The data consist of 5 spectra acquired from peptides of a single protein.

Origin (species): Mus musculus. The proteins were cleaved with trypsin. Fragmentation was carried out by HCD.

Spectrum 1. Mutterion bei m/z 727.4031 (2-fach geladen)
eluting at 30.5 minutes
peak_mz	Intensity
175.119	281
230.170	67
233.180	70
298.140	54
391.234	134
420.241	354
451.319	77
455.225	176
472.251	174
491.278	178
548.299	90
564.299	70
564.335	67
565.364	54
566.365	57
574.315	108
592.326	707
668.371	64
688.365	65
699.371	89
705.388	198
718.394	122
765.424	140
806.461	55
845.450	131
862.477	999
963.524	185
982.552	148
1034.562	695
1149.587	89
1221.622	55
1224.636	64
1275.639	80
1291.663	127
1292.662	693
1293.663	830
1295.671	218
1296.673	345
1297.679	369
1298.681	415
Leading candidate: [TMTpro]-DATPPPVPAER
ID confidence: 0.99
Fragment annotation: 175.119 is y1 | 298.140 is internal PAE | 391.234 is internal PPPV | 420.241 is b1 | 455.225 is y4-NH3 | 472.251 is y4 | 491.278 is b2 | 564.335 is a3 | 574.315 is b3-H2O | 592.326 is b3 | 668.371 is y6 | 718.394 is parent-H2O++ | 765.424 is y7 | 845.450 is y8-NH3 | 862.477 is y8 | 963.524 is y9 | 982.552 is b7 | 1034.562 is y10

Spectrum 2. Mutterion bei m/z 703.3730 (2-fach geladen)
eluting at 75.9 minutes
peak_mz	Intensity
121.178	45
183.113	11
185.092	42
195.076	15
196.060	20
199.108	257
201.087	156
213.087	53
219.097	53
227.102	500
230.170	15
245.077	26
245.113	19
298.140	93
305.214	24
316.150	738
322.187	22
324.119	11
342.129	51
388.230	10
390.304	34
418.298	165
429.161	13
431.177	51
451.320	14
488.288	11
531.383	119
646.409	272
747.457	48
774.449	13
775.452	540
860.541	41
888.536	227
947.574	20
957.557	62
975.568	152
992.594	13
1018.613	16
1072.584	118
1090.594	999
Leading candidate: [TMTpro]-LLDELSDPEA
ID confidence: 0.99
Fragment annotation: 185.092 is internal DP-CO | 199.108 is internal PE-CO | 201.087 is y2-H2O | 213.087 is internal DP | 219.097 is y2 | 227.102 is internal PE | 245.077 is internal DE | 298.140 is y3-H2O | 305.214 is tag ion | 316.150 is y3 | 324.119 is internal DPE-H2O | 342.129 is internal DPE | 390.304 is a1 | 418.298 is b1 | 429.161 is internal SDPE | 431.177 is y4 | 531.383 is b2 | 646.409 is b3 | 747.457 is a4 | 775.452 is b4 | 860.541 is a5 | 888.536 is b5 | 947.574 is a6 | 957.557 is b6-H2O | 975.568 is b6 | 1072.584 is b7-H2O | 1090.594 is b7

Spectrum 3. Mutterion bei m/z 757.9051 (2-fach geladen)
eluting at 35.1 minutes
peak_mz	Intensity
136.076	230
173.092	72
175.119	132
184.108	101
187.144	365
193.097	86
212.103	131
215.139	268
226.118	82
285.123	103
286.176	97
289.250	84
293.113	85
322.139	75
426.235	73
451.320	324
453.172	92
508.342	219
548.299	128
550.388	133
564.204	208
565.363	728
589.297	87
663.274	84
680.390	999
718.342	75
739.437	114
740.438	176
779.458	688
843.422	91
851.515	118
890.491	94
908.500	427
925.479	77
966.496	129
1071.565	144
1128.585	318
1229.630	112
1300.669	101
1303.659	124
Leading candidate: TLATGYEVDGGK[TMTpro]
ID confidence: 0.99
Fragment annotation: 136.076 is immonium Y | 173.092 is internal AT | 187.144 is a2 | 215.139 is b2 | 286.176 is b3 | 293.113 is internal YE | 322.139 is internal TGY | 426.235 is b5-H2O | 451.320 is y1 | 508.342 is y2 | 565.363 is y3 | 589.297 is b6-H2O | 680.390 is y4 | 718.342 is b7-H2O | 779.458 is y5 | 890.491 is y6-H2O | 908.500 is y6 | 1071.565 is y7 | 1128.585 is y8 | 1229.630 is y9 | 1300.669 is y10

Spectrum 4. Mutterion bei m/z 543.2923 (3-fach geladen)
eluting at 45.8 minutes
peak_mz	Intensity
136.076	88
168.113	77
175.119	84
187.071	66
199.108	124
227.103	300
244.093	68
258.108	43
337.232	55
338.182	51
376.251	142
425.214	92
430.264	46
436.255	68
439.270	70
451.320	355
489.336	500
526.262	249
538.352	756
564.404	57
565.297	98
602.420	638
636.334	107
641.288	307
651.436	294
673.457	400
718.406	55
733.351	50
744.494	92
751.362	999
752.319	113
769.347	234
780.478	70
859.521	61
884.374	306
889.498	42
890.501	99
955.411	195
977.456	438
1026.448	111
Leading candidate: [TMTpro]-ALLAADQDTSYR
ID confidence: 0.99
Fragment annotation: 136.076 is immonium Y | 175.119 is y1 | 187.071 is internal AD | 244.093 is internal DQ | 258.108 is internal AAD | 338.182 is y2 | 376.251 is b1 | 425.214 is y3 | 489.336 is b2 | 526.262 is y4 | 602.420 is b3 | 641.288 is y5 | 673.457 is b4 | 744.494 is b5 | 752.319 is y6-NH3 | 769.347 is y6 | 859.521 is b6 | 884.374 is y7 | 955.411 is y8 | 1026.448 is y9

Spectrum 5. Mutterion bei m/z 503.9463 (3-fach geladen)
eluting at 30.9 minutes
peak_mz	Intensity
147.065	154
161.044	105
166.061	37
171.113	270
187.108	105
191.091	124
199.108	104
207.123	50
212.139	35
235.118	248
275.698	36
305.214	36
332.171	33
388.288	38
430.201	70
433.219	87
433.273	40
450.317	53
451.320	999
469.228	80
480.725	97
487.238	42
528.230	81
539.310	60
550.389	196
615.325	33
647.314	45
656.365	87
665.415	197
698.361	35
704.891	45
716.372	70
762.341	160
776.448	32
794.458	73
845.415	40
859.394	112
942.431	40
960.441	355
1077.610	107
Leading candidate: TPPHPSVEDVK[TMTpro]
ID confidence: 0.99
Fragment annotation: 171.113 is a2 | 187.108 is internal SV | 199.108 is b2 | 207.123 is internal PH-CO | 235.118 is internal PH | 275.698 is y2++ | 305.214 is tag ion | 332.171 is internal PPH | 433.219 is b4 | 451.320 is y1 | 480.725 is b9++ | 528.230 is internal PSVED | 539.310 is y7++ | 550.389 is y2 | 615.325 is internal PPHPSV | 647.314 is internal PHPSVE | 656.365 is y9++ | 665.415 is y3 | 698.361 is b7-H2O | 704.891 is y10++ | 716.372 is b7 | 776.448 is y4-H2O | 794.458 is y4 | 845.415 is b8 | 942.431 is b9-H2O | 960.441 is b9 | 1077.610 is y7

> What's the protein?
DmX-like protein 2 (Dmxl2, Q8BPN8).